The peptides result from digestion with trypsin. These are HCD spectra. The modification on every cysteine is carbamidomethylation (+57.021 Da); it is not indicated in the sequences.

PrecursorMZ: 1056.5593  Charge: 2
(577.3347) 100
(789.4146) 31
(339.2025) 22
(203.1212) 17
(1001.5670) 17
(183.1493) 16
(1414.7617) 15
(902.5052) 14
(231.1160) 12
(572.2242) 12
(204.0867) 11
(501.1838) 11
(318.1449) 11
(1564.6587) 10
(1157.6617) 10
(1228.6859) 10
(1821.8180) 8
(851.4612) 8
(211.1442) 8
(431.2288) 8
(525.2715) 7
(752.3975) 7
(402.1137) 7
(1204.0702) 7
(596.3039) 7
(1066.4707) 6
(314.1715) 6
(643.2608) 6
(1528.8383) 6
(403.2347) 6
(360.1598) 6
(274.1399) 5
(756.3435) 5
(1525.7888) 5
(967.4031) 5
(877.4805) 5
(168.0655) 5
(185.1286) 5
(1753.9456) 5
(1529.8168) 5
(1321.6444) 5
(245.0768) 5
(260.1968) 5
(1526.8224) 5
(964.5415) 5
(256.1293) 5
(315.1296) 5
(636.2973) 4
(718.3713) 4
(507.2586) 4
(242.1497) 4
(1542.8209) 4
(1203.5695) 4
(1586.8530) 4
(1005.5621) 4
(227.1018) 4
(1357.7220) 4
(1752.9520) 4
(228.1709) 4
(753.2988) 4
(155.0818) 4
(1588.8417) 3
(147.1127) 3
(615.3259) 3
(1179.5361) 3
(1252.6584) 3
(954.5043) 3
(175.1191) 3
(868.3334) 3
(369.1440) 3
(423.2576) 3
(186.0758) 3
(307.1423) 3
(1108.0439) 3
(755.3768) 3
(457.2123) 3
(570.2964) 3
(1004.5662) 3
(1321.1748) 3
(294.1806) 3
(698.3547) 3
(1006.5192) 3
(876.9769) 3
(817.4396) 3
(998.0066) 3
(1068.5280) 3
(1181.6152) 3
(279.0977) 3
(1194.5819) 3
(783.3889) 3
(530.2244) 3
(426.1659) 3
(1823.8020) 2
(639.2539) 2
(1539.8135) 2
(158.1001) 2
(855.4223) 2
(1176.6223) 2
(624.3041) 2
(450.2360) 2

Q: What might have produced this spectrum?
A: MVEPIQGEAGVVLPDPGYLK, 99%

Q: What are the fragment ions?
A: 147.1127 (y1), 155.0818 (internal-PG), 183.1493 (internal-PI-CO), 203.1212 (a2), 211.1442 (internal-PI), 227.1018 (internal-EP), 231.1160 (b2), 242.1497 (internal-IQ), 260.1968 (y2), 315.1296 (internal-QGE), 318.1449 (internal-PGY), 339.2025 (internal-PIQ), 360.1598 (b3), 423.2576 (y3), 431.2288 (internal-PGYL), 457.2123 (b4), 530.2244 (internal-PDPGY), 570.2964 (b5), 577.3347 (y5), 596.3039 (internal-PIQGEA), 698.3547 (b6), 755.3768 (b7), 789.4146 (y7), 876.9769 (y17^2+), 877.4805 (y17^2+ isotope), 902.5052 (y8), 1001.5670 (y9), 1157.6617 (y11), 1228.6859 (y12), 1414.7617 (y14), 1525.7888 (y15-NH3), 1542.8209 (y15), 1752.9520 (y17), 1753.9456 (y17 isotope)

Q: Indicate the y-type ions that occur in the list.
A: y1, y2, y3, y5, y7, y8, y9, y11, y12, y14, y15 and y17.

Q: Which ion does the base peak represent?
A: m/z 577.3347 corresponds to y5, i.e. the last 5 residues (PGYLK), charge 1+.

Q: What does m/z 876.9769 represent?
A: m/z 876.9769 is due to y17^2+, that is, the last 17 residues (PIQGEAGVVLPDPGYLK), charge 2+.